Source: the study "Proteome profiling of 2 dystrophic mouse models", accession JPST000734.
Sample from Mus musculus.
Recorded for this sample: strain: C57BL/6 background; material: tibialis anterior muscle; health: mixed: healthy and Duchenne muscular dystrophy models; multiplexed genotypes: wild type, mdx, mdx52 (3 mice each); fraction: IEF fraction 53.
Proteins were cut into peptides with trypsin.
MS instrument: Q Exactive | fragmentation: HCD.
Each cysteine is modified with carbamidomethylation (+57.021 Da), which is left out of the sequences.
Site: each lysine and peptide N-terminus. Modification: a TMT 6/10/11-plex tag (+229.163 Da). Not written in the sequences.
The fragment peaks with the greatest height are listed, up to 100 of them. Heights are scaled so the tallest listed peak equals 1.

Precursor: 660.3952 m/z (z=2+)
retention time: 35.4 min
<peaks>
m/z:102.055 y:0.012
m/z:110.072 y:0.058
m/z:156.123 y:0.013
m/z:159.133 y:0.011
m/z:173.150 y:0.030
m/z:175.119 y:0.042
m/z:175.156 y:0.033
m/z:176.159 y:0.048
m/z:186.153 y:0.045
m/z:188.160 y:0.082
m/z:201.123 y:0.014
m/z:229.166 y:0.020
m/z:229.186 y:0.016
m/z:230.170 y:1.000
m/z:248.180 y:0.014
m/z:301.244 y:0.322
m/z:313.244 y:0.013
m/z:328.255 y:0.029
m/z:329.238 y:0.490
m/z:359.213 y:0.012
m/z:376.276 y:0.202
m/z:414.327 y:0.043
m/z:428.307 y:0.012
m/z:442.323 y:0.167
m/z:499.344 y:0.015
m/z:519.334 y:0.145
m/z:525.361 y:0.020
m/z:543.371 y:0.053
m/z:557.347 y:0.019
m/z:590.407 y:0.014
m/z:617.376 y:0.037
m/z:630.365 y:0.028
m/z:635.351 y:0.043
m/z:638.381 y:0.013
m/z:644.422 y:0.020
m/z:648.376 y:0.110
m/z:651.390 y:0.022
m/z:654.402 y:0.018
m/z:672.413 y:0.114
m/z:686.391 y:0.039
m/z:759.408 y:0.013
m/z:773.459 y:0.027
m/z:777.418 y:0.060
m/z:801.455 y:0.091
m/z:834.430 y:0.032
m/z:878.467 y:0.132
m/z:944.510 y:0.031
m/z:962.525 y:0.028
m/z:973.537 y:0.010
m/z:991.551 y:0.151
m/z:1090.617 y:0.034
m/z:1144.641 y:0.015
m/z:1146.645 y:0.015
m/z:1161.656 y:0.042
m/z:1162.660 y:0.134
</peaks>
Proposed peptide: VITEEE(me)K
Probability correct: 0.85
Alternative assignments: VLTEEE(me)K (confidence 0.05)
I/L variants: identical fragment masses.
Mods: methylation on E6; Monoisotopic mass: 1318.7750 Da; Bonds covered: 6 of 6; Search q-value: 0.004; Neutral mass: 1318.776 Da
Peaks accounted for (best match):
- y1, 376.276
- y2, 519.334
- y3, 648.376
- y4, 777.418
- y5, 878.467
- y6, 991.551
- b1, 329.238
- b2, 442.323
- b3, 543.371
- b4, 672.413
- b5, 801.455
- b6, 944.510
- y3-H2O, 630.365
- y4-H2O, 759.408
- y6-H2O, 973.537
- b3-H2O, 525.361
- b4-H2O, 654.402
- a1, 301.244
- a2, 414.327
- a4, 644.422
- a5, 773.459
- parent-H2O++, 651.390
- E immonium, 102.055
- tag ion, 230.170